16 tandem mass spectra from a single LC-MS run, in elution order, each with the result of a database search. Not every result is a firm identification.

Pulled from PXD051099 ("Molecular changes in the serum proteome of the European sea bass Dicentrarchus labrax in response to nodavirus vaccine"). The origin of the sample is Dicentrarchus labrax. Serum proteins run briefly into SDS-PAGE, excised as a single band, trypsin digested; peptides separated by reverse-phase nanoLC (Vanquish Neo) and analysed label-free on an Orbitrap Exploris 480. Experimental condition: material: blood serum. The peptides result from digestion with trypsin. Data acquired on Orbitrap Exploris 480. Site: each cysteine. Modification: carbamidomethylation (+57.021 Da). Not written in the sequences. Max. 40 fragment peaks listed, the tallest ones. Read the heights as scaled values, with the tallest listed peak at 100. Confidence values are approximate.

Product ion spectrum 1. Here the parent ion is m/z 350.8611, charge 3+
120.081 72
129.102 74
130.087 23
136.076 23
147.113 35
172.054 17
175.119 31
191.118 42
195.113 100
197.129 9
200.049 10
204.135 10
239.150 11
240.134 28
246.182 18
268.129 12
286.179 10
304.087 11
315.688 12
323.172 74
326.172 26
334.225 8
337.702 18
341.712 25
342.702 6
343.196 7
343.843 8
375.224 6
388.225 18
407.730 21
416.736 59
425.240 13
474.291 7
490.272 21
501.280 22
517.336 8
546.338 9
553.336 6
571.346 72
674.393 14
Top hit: AFGTGAKKDR 99%
Molecular formula: C45H75N15O14; Calculated monoisotopic mass: 1049.5618 Da; Explained intensity: 31%; Cleavages seen: 6 of 9; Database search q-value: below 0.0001; Protein: Integrin beta subunit tail domain-containing protein (LOC127367762, A0A8C4GLZ1); Order taken from the database: G5-A6, K7-D9
Assignments:
120.081 72 imm(F)
129.102 74 unknown
130.087 23 unknown
136.076 23 unknown
147.113 35 unknown
172.054 17 unknown
175.119 31 y1
191.118 42 a2
195.113 100 unknown
197.129 9 unknown
200.049 10 unknown
204.135 10 unknown
239.150 11 unknown
240.134 28 unknown
246.182 18 unknown
268.129 12 unknown
286.179 10 unknown
304.087 11 unknown
315.688 12 unknown
323.172 74 unknown
326.172 26 unknown
334.225 8 unknown
337.702 18 y6^2+
341.712 25 unknown
342.702 6 unknown
343.196 7 unknown
343.843 8 unknown
375.224 6 unknown
388.225 18 y7^2+
407.730 21 y8-H2O^2+
416.736 59 y8^2+
425.240 13 unknown
474.291 7 unknown
490.272 21 y9^2+
501.280 22 unknown
517.336 8 unknown
546.338 9 y4
553.336 6 unknown
571.346 72 unknown
674.393 14 y6

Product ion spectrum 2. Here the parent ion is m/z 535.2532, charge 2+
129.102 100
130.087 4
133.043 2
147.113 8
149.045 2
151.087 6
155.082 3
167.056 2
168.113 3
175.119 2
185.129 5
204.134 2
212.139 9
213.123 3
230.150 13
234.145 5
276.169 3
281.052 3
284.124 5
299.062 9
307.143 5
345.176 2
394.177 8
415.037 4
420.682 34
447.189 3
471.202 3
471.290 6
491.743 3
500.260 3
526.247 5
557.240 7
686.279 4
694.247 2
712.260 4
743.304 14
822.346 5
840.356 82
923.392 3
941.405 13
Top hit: KTPGEYSCK 99%
Molecular formula: C45H72N12O16S; Calculated monoisotopic mass: 1068.4910 Da; Explained intensity: 84%; Cleavages seen: 8 of 8; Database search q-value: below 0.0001; Protein: Ig-like domain-containing protein (LOC127363025, A0A8C4GG68); Order taken from the database: none
Assignments:
129.102 100 y1-H2O
130.087 4 y1-NH3
133.043 2 imm(C(cam))
147.113 8 y1
149.045 2 unknown
151.087 6 unknown
155.082 3 int PG
167.056 2 unknown
168.113 3 unknown
175.119 2 unknown
185.129 5 unknown
204.134 2 unknown
212.139 9 b2-H2O
213.123 3 b2-NH3
230.150 13 b2
234.145 5 unknown
276.169 3 unknown
281.052 3 unknown
284.124 5 int PGE
299.062 9 unknown
307.143 5 y2
345.176 2 unknown
394.177 8 y3
415.037 4 unknown
420.682 34 y7^2+
447.189 3 int PGEY
471.202 3 y8^2+
471.290 6 unknown
491.743 3 unknown
500.260 3 unknown
526.247 5 p-H2O^2+
557.240 7 y4
686.279 4 y5
694.247 2 int PGEYSC
712.260 4 unknown
743.304 14 y6
822.346 5 y7-H2O
840.356 82 y7
923.392 3 b8
941.405 13 y8

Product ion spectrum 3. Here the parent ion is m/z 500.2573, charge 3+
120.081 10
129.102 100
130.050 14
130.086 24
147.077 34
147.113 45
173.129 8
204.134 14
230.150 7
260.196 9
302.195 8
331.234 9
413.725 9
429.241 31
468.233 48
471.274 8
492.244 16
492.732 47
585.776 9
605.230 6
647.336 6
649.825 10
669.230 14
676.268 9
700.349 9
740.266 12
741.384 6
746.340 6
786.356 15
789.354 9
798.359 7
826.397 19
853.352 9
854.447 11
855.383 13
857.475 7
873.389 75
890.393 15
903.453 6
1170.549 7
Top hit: VTKYECDTKQVK 90%
Molecular formula: C64H107N17O22S; Calculated monoisotopic mass: 1497.7497 Da; Explained intensity: 31%; Cleavages seen: 5 of 11; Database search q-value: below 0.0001; Protein: Cystatin fetuin-A-type domain-containing protein (ahsg1, A0A8P4FWC9); Order taken from the database: Y4-D7, T8-V11
Assignments:
120.081 10 unknown
129.102 100 y1-H2O
130.050 14 unknown
130.086 24 y1-NH3
147.077 34 unknown
147.113 45 y1
173.129 8 a2
204.134 14 unknown
230.150 7 unknown
260.196 9 unknown
302.195 8 y5^2+
331.234 9 unknown
413.725 9 unknown
429.241 31 unknown
468.233 48 unknown
471.274 8 unknown
492.244 16 unknown
492.732 47 unknown
585.776 9 y9^2+
605.230 6 unknown
647.336 6 unknown
649.825 10 y10^2+
669.230 14 unknown
676.268 9 unknown
700.349 9 y11^2+
740.266 12 unknown
741.384 6 unknown
746.340 6 unknown
786.356 15 unknown
789.354 9 unknown
798.359 7 unknown
826.397 19 unknown
853.352 9 unknown
854.447 11 unknown
855.383 13 unknown
857.475 7 unknown
873.389 75 unknown
890.393 15 unknown
903.453 6 unknown
1170.549 7 y9

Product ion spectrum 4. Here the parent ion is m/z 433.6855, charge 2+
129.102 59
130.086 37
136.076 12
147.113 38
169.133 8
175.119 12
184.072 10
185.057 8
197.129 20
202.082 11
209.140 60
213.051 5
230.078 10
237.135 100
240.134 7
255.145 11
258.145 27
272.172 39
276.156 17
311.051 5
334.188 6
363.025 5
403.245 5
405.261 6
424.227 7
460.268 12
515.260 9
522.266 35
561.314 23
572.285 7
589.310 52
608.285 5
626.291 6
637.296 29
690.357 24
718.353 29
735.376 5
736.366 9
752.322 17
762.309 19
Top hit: NDDSYPR 99%
Molecular formula: C35H51N11O15; Calculated monoisotopic mass: 865.3566 Da; Explained intensity: 22%; Cleavages seen: 5 of 6; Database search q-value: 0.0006; Protein: Complement C1q A chain (LOC127371330, A0A8C4GNB7); Order taken from the database: S4-Y5
Assignments:
129.102 59 unknown
130.086 37 unknown
136.076 12 imm(Y)
147.113 38 unknown
169.133 8 unknown
175.119 12 y1
184.072 10 unknown
185.057 8 unknown
197.129 20 unknown
202.082 11 a2
209.140 60 unknown
213.051 5 b2-NH3
230.078 10 b2
237.135 100 unknown
240.134 7 unknown
255.145 11 y2-NH3
258.145 27 unknown
272.172 39 y2
276.156 17 unknown
311.051 5 unknown
334.188 6 unknown
363.025 5 unknown
403.245 5 unknown
405.261 6 unknown
424.227 7 unknown
460.268 12 unknown
515.260 9 unknown
522.266 35 y4
561.314 23 unknown
572.285 7 unknown
589.310 52 unknown
608.285 5 unknown
626.291 6 unknown
637.296 29 y5
690.357 24 unknown
718.353 29 unknown
735.376 5 unknown
736.366 9 unknown
752.322 17 y6
762.309 19 unknown

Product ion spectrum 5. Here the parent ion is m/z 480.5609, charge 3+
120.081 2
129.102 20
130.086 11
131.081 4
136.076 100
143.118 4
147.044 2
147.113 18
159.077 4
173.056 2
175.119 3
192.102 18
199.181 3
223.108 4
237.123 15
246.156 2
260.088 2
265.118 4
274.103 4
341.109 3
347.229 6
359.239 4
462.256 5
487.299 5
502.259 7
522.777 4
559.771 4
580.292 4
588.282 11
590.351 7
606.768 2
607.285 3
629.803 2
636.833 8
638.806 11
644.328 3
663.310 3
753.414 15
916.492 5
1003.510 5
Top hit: YTGDSYYKDSLK 99%
Molecular formula: C65H94N14O23; Calculated monoisotopic mass: 1438.6616 Da; Explained intensity: 75%; Cleavages seen: 9 of 11; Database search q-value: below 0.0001; Protein: Ig-like domain-containing protein (A0A8P4GDD3); Order taken from the database: S5-Y6, S10-L11
Assignments:
120.081 2 unknown
129.102 20 y1-H2O
130.086 11 y1-NH3
131.081 4 int TG-CO
136.076 100 imm(Y)
143.118 4 unknown
147.044 2 unknown
147.113 18 y1
159.077 4 int TG
173.056 2 int GD
175.119 3 unknown
192.102 18 unknown
199.181 3 unknown
223.108 4 unknown
237.123 15 a2
246.156 2 unknown
260.088 2 int GDS
265.118 4 b2
274.103 4 int TGD
341.109 3 unknown
347.229 6 y3
359.239 4 unknown
462.256 5 y4
487.299 5 unknown
502.259 7 y8^2+
522.777 4 unknown
559.771 4 y9^2+
580.292 4 unknown
588.282 11 y10^2+
590.351 7 y5
606.768 2 unknown
607.285 3 unknown
629.803 2 y11-H2O^2+
636.833 8 unknown
638.806 11 y11^2+
644.328 3 unknown
663.310 3 unknown
753.414 15 y6
916.492 5 unknown
1003.510 5 y8

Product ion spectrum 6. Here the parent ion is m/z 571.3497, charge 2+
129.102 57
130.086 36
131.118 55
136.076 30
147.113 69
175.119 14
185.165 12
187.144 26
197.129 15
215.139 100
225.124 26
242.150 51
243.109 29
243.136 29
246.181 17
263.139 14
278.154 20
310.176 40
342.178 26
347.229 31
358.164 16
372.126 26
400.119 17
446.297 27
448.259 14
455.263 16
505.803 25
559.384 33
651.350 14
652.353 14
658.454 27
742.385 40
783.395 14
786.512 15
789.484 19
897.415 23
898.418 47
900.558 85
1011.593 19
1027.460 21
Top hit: IQNQVIVTVK 99%
Molecular formula: C51H92N14O15; Calculated monoisotopic mass: 1140.6867 Da; Explained intensity: 46%; Cleavages seen: 8 of 9; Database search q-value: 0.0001; Protein: Vitellogenin domain-containing protein (pum2, A0A8C4GTF6); Order taken from the database: I1-Q2
Assignments:
129.102 57 y1-H2O
130.086 36 y1-NH3
131.118 55 unknown
136.076 30 unknown
147.113 69 y1
175.119 14 unknown
185.165 12 unknown
187.144 26 unknown
197.129 15 unknown
215.139 100 unknown
225.124 26 b2-NH3
242.150 51 b2
243.109 29 unknown
243.136 29 unknown
246.181 17 y2
263.139 14 unknown
278.154 20 unknown
310.176 40 unknown
342.178 26 int NQV
347.229 31 y3
358.164 16 unknown
372.126 26 unknown
400.119 17 unknown
446.297 27 y4
448.259 14 unknown
455.263 16 int NQVI
505.803 25 y9-H2O^2+
559.384 33 y5
651.350 14 unknown
652.353 14 unknown
658.454 27 y6
742.385 40 unknown
783.395 14 unknown
786.512 15 y7
789.484 19 unknown
897.415 23 unknown
898.418 47 unknown
900.558 85 y8
1011.593 19 y9-NH3
1027.460 21 unknown

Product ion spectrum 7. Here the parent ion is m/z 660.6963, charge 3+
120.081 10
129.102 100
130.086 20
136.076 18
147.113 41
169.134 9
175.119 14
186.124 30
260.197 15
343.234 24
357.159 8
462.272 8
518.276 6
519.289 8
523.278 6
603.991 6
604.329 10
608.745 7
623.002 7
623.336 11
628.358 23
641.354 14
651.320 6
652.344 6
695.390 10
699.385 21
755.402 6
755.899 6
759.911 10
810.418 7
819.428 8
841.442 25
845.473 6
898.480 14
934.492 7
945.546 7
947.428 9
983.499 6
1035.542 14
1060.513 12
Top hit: LGKYELQIHAQPMQPVK 99%
Molecular formula: C90H146N24O24S; Calculated monoisotopic mass: 1979.0663 Da; Explained intensity: 75%; Cleavages seen: 11 of 16; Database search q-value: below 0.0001; Protein: Inter-alpha-trypsin inhibitor heavy chain 3b, tandem duplicate 1 (LOC127372346, A0A8P4KPX1); Order taken from the database: L6-I8, A10-Q11, P12-M13, P15-V16
Assignments:
120.081 10 unknown
129.102 100 y1-H2O
130.086 20 y1-NH3
136.076 18 imm(Y)
147.113 41 y1
169.134 9 unknown
175.119 14 unknown
186.124 30 int GK
260.197 15 unknown
343.234 24 y3
357.159 8 int QPM
462.272 8 b4
518.276 6 y9^2+
519.289 8 unknown
523.278 6 unknown
603.991 6 y15^3+
604.329 10 y15^3+ isotope
608.745 7 unknown
623.002 7 y16^3+
623.336 11 y16^3+ isotope
628.358 23 unknown
641.354 14 b11^2+
651.320 6 unknown
652.344 6 unknown
695.390 10 y12^2+
699.385 21 y6
755.402 6 b13^2+
755.899 6 b13^2+ isotope
759.911 10 y13^2+
810.418 7 y7-NH3
819.428 8 b14^2+
841.442 25 y14^2+
845.473 6 unknown
898.480 14 y8
934.492 7 unknown
945.546 7 b8
947.428 9 unknown
983.499 6 unknown
1035.542 14 y9
1060.513 12 unknown

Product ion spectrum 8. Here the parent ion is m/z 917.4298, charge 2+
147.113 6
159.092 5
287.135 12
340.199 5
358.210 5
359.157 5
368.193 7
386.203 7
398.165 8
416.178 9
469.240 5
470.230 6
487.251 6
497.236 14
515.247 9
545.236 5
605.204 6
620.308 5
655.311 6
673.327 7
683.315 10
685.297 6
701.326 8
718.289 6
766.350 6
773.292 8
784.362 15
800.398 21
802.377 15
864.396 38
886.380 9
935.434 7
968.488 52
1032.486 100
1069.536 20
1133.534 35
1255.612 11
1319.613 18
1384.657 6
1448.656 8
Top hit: VGTGAEWTPAPM(+15.99)CEAIK 99%
Molecular formula: C79H124N20O26S2; Calculated monoisotopic mass: 1832.8437 Da; Explained intensity: 87%; Cleavages seen: 8 of 16; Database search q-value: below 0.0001; Protein: Sushi domain-containing protein (A0A8C4NNZ1); Order taken from the database: V1-A5, P11-M12, C13-I16
Assignments:
147.113 6 y1
159.092 5 imm(W)
287.135 12 int GTGA
340.199 5 unknown
358.210 5 a5
359.157 5 int TGAE
368.193 7 b5-H2O
386.203 7 b5
398.165 8 unknown
416.178 9 unknown
469.240 5 unknown
470.230 6 unknown
487.251 6 a6
497.236 14 b6-H2O
515.247 9 b6
545.236 5 unknown
605.204 6 int PM(+15.99)CEA
620.308 5 y5
655.311 6 unknown
673.327 7 a7
683.315 10 b7-H2O
685.297 6 unknown
701.326 8 b7
718.289 6 int PM(+15.99)CEAI
766.350 6 unknown
773.292 8 unknown
784.362 15 b8-H2O
800.398 21 y7-CH4SO
802.377 15 b8
864.396 38 y7
886.380 9 unknown
935.434 7 y8
968.488 52 y9-CH4SO
1032.486 100 y9
1069.536 20 y10-CH4SO
1133.534 35 y10
1255.612 11 y11-CH4SO
1319.613 18 y11
1384.657 6 y12-CH4SO
1448.656 8 y12

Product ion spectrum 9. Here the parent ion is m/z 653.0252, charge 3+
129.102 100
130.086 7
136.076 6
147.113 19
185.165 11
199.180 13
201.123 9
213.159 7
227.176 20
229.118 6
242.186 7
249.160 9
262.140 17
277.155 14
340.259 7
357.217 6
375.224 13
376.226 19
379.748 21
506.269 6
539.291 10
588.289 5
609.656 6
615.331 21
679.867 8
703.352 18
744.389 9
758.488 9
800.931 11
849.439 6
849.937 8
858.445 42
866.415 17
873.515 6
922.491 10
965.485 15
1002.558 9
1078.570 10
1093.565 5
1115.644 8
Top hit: IKDLENELEDIRTQIK 99%
Molecular formula: C84H145N23O30; Calculated monoisotopic mass: 1956.0528 Da; Explained intensity: 56%; Cleavages seen: 11 of 15; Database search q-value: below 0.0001; Protein: B30.2/SPRY domain-containing protein (si:ch211-14a17.10, A0A8P4GA14); Order taken from the database: N6-E7, I11-Q14
Assignments:
129.102 100 y1-H2O
130.086 7 y1-NH3
136.076 6 unknown
147.113 19 y1
185.165 11 unknown
199.180 13 unknown
201.123 9 unknown
213.159 7 unknown
227.176 20 unknown
229.118 6 unknown
242.186 7 b2
249.160 9 unknown
262.140 17 unknown
277.155 14 unknown
340.259 7 unknown
357.217 6 b3
375.224 13 unknown
376.226 19 unknown
379.748 21 y6^2+
506.269 6 unknown
539.291 10 unknown
588.289 5 unknown
609.656 6 unknown
615.331 21 y15^3+
679.867 8 y11^2+
703.352 18 unknown
744.389 9 y12^2+
758.488 9 y6
800.931 11 y13^2+
849.439 6 b14^2+
849.937 8 y14-NH3^2+
858.445 42 y14^2+
866.415 17 unknown
873.515 6 y7
922.491 10 y15^2+
965.485 15 unknown
1002.558 9 y8
1078.570 10 unknown
1093.565 5 unknown
1115.644 8 y9

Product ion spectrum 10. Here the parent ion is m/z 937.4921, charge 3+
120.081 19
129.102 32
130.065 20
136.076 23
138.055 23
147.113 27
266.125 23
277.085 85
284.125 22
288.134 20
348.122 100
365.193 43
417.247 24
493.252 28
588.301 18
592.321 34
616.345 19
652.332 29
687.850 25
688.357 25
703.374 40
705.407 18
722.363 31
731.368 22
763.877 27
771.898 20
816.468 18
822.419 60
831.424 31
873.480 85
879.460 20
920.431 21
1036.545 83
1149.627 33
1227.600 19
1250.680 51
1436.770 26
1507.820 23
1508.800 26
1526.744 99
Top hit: LNHQVLGFEHQASVTLYGLSAQAQAK 99%
Molecular formula: C125H196N36O38; Calculated monoisotopic mass: 2809.4511 Da; Explained intensity: 67%; Cleavages seen: 17 of 25; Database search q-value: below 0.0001; Protein: Vitellogenin domain-containing protein (apobb.1, A0A8C4GX89); Order taken from the database: L1-H3, G7-H10, A21-Q22, A23-A25
Assignments:
120.081 19 imm(F)
129.102 32 y1-H2O
130.065 20 unknown
136.076 23 imm(Y)
138.055 23 unknown
147.113 27 y1
266.125 23 int HQ
277.085 85 unknown
284.125 22 unknown
288.134 20 unknown
348.122 100 unknown
365.193 43 b3
417.247 24 y4
493.252 28 b4
588.301 18 b10^2+
592.321 34 b5
616.345 19 y6
652.332 29 b11^2+
687.850 25 b12^2+
688.357 25 b12^2+ isotope
703.374 40 y7
705.407 18 b6
722.363 31 b13-H2O^2+
731.368 22 b13^2+
763.877 27 unknown
771.898 20 b14-H2O^2+
816.468 18 y8
822.419 60 b15-H2O^2+
831.424 31 b15^2+
873.480 85 y9
879.460 20 b16-NH3^2+
920.431 21 unknown
1036.545 83 y10
1149.627 33 y11
1227.600 19 unknown
1250.680 51 y12
1436.770 26 y14
1507.820 23 y15
1508.800 26 unknown
1526.744 99 unknown

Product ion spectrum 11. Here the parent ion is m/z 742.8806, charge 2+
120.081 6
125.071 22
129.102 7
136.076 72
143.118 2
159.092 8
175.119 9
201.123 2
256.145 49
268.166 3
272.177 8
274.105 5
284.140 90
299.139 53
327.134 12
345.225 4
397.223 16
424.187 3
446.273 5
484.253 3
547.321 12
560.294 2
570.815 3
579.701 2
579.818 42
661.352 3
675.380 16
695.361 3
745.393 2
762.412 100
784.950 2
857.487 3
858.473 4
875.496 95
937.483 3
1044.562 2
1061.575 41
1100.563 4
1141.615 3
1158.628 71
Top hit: YYPWISQTTGIR 99%
Molecular formula: C70H101N17O19; Calculated monoisotopic mass: 1483.7460 Da; Explained intensity: 91%; Cleavages seen: 10 of 11; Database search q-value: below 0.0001; Protein: Coagulation factor IX (f9b, A0A8P4GRJ5); Order taken from the database: G10-I11
Assignments:
120.081 6 unknown
125.071 22 unknown
129.102 7 unknown
136.076 72 imm(Y)
143.118 2 unknown
159.092 8 imm(W)
175.119 9 y1
201.123 2 int IS
256.145 49 int PW-CO
268.166 3 unknown
272.177 8 unknown
274.105 5 unknown
284.140 90 int PW
299.139 53 a2
327.134 12 b2
345.225 4 y3
397.223 16 int PWI
424.187 3 b3
446.273 5 y4
484.253 3 int PWIS
547.321 12 y5
560.294 2 unknown
570.815 3 y10-H2O^2+
579.701 2 unknown
579.818 42 y10^2+
661.352 3 y11^2+
675.380 16 y6
695.361 3 unknown
745.393 2 unknown
762.412 100 y7
784.950 2 unknown
857.487 3 y8-H2O
858.473 4 y8-NH3
875.496 95 y8
937.483 3 unknown
1044.562 2 unknown
1061.575 41 y9
1100.563 4 unknown
1141.615 3 unknown
1158.628 71 y10

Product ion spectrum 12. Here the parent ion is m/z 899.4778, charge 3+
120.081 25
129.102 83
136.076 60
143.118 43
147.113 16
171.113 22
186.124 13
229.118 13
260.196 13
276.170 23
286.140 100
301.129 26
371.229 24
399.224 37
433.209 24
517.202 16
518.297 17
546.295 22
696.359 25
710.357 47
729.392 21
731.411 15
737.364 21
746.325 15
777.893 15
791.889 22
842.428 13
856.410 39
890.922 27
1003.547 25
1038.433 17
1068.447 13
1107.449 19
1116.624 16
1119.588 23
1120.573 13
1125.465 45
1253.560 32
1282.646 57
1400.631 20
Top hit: GKGDFWLGNQNLHLLTNQGETILK 60%; else none of these 40%
Assignments:
120.081 25 imm(F)
129.102 83 y1-H2O
136.076 60 unknown
143.118 43 unknown
147.113 16 y1
171.113 22 unknown
186.124 13 b2
229.118 13 unknown
260.196 13 y2
276.170 23 unknown
286.140 100 unknown
301.129 26 unknown
371.229 24 unknown
399.224 37 unknown
433.209 24 unknown
517.202 16 unknown
518.297 17 unknown
546.295 22 unknown
696.359 25 unknown
710.357 47 unknown
729.392 21 unknown
731.411 15 unknown
737.364 21 unknown
746.325 15 unknown
777.893 15 unknown
791.889 22 unknown
842.428 13 unknown
856.410 39 unknown
890.922 27 unknown
1003.547 25 y9
1038.433 17 unknown
1068.447 13 unknown
1107.449 19 unknown
1116.624 16 y10
1119.588 23 unknown
1120.573 13 unknown
1125.465 45 unknown
1253.560 32 unknown
1282.646 57 unknown
1400.631 20 unknown

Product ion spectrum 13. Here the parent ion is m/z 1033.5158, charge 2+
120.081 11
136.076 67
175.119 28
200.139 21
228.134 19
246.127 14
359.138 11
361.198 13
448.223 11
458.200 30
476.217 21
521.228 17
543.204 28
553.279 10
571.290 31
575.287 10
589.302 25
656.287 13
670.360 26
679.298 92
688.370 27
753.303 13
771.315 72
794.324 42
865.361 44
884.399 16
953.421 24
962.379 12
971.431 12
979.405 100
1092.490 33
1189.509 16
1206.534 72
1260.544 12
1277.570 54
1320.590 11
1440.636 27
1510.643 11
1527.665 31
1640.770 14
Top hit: NLIFDAATSSQSNIYFFK 60%; else none of these 40%
Assignments:
120.081 11 imm(F)
136.076 67 imm(Y)
175.119 28 unknown
200.139 21 a2
228.134 19 b2
246.127 14 unknown
359.138 11 unknown
361.198 13 unknown
448.223 11 unknown
458.200 30 unknown
476.217 21 unknown
521.228 17 unknown
543.204 28 unknown
553.279 10 unknown
571.290 31 unknown
575.287 10 unknown
589.302 25 unknown
656.287 13 unknown
670.360 26 unknown
679.298 92 unknown
688.370 27 unknown
753.303 13 unknown
771.315 72 unknown
794.324 42 unknown
865.361 44 unknown
884.399 16 unknown
953.421 24 unknown
962.379 12 unknown
971.431 12 unknown
979.405 100 unknown
1092.490 33 unknown
1189.509 16 unknown
1206.534 72 unknown
1260.544 12 unknown
1277.570 54 unknown
1320.590 11 unknown
1440.636 27 unknown
1510.643 11 unknown
1527.665 31 unknown
1640.770 14 unknown
Likely co-fragmented peptide: MGTSVIVPTDGGDLDLSYANLNADGTCWR (3+, m/z 1033.48): y1 175.12, y2 361.20, b5 476.22, y3 521.23, b6 589.30, y5 679.30, b7 688.37, y6 794.32, y7 865.36, y8 979.41, y9 1092.49, y10 1206.53, y11 1277.57, y12 1440.64, y13 1527.67

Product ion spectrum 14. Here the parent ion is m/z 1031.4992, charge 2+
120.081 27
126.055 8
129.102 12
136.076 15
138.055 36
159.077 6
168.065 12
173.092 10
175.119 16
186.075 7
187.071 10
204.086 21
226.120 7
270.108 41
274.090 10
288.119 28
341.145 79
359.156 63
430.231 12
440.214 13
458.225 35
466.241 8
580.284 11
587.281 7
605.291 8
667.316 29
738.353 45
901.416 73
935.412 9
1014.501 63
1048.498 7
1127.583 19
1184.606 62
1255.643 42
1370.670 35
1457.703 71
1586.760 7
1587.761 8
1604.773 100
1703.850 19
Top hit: DATAVFSDAGLLYASNSGFR 99%
Molecular formula: C91H136N24O31; Calculated monoisotopic mass: 2060.9803 Da; Explained intensity: 90%; Cleavages seen: 16 of 19; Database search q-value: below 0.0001; Protein: Complement component c3b, tandem duplicate 1 (LOC127354096, A0A8C4GSL5); Order taken from the database: D1-A2, S17-F19
Assignments:
120.081 27 imm(F)
126.055 8 unknown
129.102 12 unknown
136.076 15 imm(Y)
138.055 36 unknown
159.077 6 a2
168.065 12 unknown
173.092 10 int AT
175.119 16 y1
186.075 7 unknown
187.071 10 b2
204.086 21 unknown
226.120 7 unknown
270.108 41 b3-H2O
274.090 10 unknown
288.119 28 b3
341.145 79 b4-H2O
359.156 63 b4
430.231 12 a5
440.214 13 b5-H2O
458.225 35 b5
466.241 8 y4
580.284 11 y5
587.281 7 b6-H2O
605.291 8 b6
667.316 29 y6
738.353 45 y7
901.416 73 y8
935.412 9 b10
1014.501 63 y9
1048.498 7 b11
1127.583 19 y10
1184.606 62 y11
1255.643 42 y12
1370.670 35 y13
1457.703 71 y14
1586.760 7 y15-H2O
1587.761 8 y15-H2O isotope
1604.773 100 y15
1703.850 19 y16

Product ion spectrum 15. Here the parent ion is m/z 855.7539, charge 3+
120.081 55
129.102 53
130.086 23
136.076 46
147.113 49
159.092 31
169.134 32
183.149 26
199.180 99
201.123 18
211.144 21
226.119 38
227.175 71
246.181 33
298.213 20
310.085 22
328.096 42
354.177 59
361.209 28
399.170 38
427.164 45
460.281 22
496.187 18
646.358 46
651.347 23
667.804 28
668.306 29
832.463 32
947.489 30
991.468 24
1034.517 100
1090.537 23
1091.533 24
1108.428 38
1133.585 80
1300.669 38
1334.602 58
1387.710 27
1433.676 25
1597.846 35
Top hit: ILAYYHTNNNEVVSDSVWVDVK 90%
Molecular formula: C116H173N29O37; Calculated monoisotopic mass: 2564.2547 Da; Explained intensity: 52%; Cleavages seen: 12 of 21; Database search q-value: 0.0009; Protein: Complement component c3-1 (C3, F8R8R0); Order taken from the database: Y4-N9, N10-V12, S16-V17
Assignments:
120.081 55 unknown
129.102 53 y1-H2O
130.086 23 y1-NH3
136.076 46 imm(Y)
147.113 49 y1
159.092 31 imm(W)
169.134 32 unknown
183.149 26 unknown
199.180 99 a2
201.123 18 unknown
211.144 21 unknown
226.119 38 unknown
227.175 71 b2
246.181 33 y2
298.213 20 b3
310.085 22 unknown
328.096 42 unknown
354.177 59 unknown
361.209 28 y3
399.170 38 unknown
427.164 45 unknown
460.281 22 y4
496.187 18 unknown
646.358 46 y5
651.347 23 unknown
667.804 28 unknown
668.306 29 unknown
832.463 32 y7
947.489 30 y8
991.468 24 unknown
1034.517 100 y9
1090.537 23 b9
1091.533 24 b9 isotope
1108.428 38 unknown
1133.585 80 y10
1300.669 38 unknown
1334.602 58 unknown
1387.710 27 unknown
1433.676 25 unknown
1597.846 35 unknown

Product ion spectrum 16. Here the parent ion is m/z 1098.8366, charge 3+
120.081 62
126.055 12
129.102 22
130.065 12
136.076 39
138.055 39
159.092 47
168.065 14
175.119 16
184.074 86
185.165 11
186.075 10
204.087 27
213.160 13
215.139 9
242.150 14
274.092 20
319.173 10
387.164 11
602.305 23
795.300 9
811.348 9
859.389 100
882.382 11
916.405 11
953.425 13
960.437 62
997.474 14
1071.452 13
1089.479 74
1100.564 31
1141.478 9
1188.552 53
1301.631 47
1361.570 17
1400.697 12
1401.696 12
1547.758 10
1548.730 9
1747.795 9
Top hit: IQSGYMMAAGMGYWAEFVLVETPCPWGSR 99%
Molecular formula: C149H216N36O41S4; Calculated monoisotopic mass: 3293.4807 Da; Explained intensity: 66%; Cleavages seen: 16 of 28; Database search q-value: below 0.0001; Protein: Cystatin fetuin-A-type domain-containing protein (ahsg1, A0A8P4FWC9); Order taken from the database: I1-Q2, S3-M7, G10-M11, G12-Y13, W14-E16, P23-C24, P25-W26, G27-S28
Assignments:
120.081 62 imm(F)
126.055 12 unknown
129.102 22 unknown
130.065 12 unknown
136.076 39 imm(Y)
138.055 39 unknown
159.092 47 imm(W)
168.065 14 unknown
175.119 16 y1
184.074 86 unknown
185.165 11 int VL-CO
186.075 10 unknown
204.087 27 unknown
213.160 13 int VL
215.139 9 unknown
242.150 14 b2
274.092 20 unknown
319.173 10 y3
387.164 11 int WAE
602.305 23 y5
795.300 9 unknown
811.348 9 b7
859.389 100 y7
882.382 11 b8
916.405 11 unknown
953.425 13 b9
960.437 62 y8
997.474 14 unknown
1071.452 13 unknown
1089.479 74 y9
1100.564 31 unknown
1141.478 9 b11
1188.552 53 y10
1301.631 47 y11
1361.570 17 b13
1400.697 12 y12
1401.696 12 y12 isotope
1547.758 10 y13
1548.730 9 unknown
1747.795 9 unknown